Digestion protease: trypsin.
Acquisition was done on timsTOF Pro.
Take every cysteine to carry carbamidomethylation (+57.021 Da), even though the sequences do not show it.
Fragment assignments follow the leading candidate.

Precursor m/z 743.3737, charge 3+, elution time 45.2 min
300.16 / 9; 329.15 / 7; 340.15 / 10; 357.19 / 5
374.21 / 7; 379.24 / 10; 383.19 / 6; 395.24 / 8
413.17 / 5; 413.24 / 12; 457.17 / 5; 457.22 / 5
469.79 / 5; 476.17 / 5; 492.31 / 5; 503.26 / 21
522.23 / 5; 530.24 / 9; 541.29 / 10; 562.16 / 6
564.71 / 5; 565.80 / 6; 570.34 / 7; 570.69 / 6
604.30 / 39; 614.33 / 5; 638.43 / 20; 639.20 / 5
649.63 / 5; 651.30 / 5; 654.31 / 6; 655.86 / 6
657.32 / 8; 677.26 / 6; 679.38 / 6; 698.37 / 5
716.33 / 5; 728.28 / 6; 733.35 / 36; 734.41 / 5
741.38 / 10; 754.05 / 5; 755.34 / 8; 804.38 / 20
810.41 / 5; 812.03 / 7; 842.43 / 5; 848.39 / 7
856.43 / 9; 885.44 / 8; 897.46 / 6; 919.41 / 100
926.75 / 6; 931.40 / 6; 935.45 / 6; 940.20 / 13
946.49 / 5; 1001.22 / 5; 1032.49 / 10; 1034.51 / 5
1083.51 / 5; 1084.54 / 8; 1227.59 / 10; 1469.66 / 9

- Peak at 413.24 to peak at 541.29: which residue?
  With a residue mass of 128.06, glutamine (Q) matches the gap of 128.05.

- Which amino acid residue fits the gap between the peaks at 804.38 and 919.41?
  Gap 115.03: aspartate (D), residue mass 115.03.

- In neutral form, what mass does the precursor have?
  The expression (m/z − 1.00728) × 3 evaluates to 2227.099 Da.

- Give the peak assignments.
  919.41 y(8)
604.30 y(5)
733.35 y(6)
503.26 y(4)
804.38 y(7)
413.24 b(4)
541.29 b(5)
1032.49 y(9)
741.38 b(7)
300.16 DLA internal
657.32 y(12)-H2O 2+
374.21 y(3)
329.15 QAE internal
897.46 b(9)
935.45 y(18)-NH3 2+
1083.51 b(11)
357.19 y(3)-NH3
716.33 y(6)-NH3

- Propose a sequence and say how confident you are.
  LDLAQAEGVADLIDAETEAQR
Confidence: almost certain, 99%

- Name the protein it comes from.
  tRNA modification GTPase MnmE (mnmE, B8GW34), residues 117 to 137.

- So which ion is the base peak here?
  m/z 919.41 corresponds to y(8), i.e. the last 8 residues (DAETEAQR), charge 1+.

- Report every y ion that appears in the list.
  y3, y4, y5, y6, y7, y8 and y9.

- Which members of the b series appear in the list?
  b4, b5, b7, b9 and b11.